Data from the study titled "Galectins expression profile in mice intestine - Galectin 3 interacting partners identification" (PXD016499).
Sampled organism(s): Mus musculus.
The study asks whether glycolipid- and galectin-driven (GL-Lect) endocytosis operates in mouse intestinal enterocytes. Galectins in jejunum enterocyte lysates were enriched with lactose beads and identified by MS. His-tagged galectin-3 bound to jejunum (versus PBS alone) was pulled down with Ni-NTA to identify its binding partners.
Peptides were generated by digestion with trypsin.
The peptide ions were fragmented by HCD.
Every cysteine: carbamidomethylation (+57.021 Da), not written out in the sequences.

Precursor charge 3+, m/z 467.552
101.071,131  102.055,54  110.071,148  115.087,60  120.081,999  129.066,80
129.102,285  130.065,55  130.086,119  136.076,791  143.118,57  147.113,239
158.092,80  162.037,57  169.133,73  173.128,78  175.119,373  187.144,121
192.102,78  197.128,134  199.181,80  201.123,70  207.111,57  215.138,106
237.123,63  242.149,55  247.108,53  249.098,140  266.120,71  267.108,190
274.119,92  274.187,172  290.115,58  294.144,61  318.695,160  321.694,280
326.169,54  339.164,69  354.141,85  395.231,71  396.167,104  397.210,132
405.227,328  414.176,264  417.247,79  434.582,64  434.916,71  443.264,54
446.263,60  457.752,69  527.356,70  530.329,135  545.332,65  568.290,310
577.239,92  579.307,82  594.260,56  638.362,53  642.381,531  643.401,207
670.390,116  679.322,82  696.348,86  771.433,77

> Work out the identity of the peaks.
101.071	imm Q
102.055	a1
110.071	imm H
120.081	imm F
136.076	imm Y
158.092	y1-17
175.119	y1
249.098	b2-18
267.108	b2
274.187	y2
396.167	b3-18
405.227	y3
414.176	b3
568.290	y4
577.239	b4
679.322	y5-17
696.348	y5

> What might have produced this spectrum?
EHFYQQYMVR [99%]

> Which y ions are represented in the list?
y1, y2, y3, y4 and y5.

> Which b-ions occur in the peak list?
b2, b3 and b4.